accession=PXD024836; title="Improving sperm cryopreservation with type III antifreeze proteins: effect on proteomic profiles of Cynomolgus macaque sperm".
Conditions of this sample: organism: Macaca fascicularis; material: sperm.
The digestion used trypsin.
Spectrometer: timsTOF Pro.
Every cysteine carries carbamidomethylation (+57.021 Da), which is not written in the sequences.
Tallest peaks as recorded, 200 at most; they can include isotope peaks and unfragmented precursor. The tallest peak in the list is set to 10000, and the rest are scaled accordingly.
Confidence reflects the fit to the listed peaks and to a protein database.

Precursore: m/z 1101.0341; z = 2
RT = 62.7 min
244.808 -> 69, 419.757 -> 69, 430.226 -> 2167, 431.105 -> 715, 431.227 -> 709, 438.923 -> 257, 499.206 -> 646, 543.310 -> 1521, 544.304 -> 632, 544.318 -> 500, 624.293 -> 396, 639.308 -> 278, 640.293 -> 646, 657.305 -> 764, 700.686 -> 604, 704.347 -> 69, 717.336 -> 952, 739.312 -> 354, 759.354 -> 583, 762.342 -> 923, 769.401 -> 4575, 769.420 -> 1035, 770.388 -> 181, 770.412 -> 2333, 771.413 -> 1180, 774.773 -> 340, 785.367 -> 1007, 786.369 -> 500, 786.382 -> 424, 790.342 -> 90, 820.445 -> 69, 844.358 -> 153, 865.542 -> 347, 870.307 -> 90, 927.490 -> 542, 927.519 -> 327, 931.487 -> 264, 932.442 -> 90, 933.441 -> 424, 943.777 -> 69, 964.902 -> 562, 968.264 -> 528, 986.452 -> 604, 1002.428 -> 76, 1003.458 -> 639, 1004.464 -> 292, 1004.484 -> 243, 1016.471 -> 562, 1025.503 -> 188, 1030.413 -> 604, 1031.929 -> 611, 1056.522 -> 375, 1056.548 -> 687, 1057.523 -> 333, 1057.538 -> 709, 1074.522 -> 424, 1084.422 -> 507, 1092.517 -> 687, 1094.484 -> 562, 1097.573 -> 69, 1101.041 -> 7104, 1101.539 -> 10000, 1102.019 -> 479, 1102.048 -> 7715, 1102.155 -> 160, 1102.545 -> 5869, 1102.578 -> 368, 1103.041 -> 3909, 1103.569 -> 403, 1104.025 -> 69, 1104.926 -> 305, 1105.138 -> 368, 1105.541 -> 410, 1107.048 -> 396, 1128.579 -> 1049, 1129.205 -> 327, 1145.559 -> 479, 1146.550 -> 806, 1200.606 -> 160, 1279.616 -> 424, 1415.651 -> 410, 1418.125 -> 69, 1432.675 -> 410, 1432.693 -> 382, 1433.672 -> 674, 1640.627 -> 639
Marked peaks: {"430.226": "y4", "543.310": "y5", "769.401": "y7", "1056.548": "y10", "657.305": "b7", "785.367": "b8", "932.442": "b9", "1074.522": "b11", "1145.559": "b12", "1432.693": "b15", "639.308": "b7-H2O", "640.293": "b7-NH3", "986.452": "b10-NH3", "1056.522": "b11-H2O", "1415.651": "b15-NH3", "1092.517": "precursor-NH3++", "1101.041": "precursor++", "431.227": "y4 13C", "786.369": "b8 13C", "1057.523": "b11-H2O 13C", "1101.539": "precursor++ 13C", "1102.048": "precursor++ 13C2", "1102.545": "precursor++ 13C3"}
Candidates, best first:
#1 LTDQGAAQFAAAMGVPEIPGEK | 90%
Matched intensity: 60% | Peptide ends: one end was not made by the enzyme